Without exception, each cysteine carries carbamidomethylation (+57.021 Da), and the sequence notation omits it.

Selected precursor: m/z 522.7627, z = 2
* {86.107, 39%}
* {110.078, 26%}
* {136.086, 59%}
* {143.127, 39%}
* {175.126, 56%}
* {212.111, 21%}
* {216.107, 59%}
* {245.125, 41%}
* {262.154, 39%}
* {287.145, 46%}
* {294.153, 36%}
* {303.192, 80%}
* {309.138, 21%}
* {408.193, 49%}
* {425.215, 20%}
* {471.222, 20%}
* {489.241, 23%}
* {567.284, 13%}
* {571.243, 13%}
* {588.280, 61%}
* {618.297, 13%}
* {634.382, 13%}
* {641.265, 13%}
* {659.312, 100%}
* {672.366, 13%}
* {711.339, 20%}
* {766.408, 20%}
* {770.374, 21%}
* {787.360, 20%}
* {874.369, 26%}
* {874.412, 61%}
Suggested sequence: GLSQAYYSR
Confidence in the match: confident, 99%
Next best: -
Theoretical neutral mass: 1043.5036 Da; Error: +6.9 ppm
Marked peaks:
* 245.125 = y2-NH3
* 262.154 = y2
* 408.193 = y3-NH3
* 425.215 = y3
* 571.243 = y4-NH3
* 588.280 = y4
* 659.312 = y5
* 787.360 = y6
* 874.412 = y7

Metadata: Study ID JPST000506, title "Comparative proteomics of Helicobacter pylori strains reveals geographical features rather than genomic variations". The sample: organism: Helicobacter pylori. Protease used: trypsin.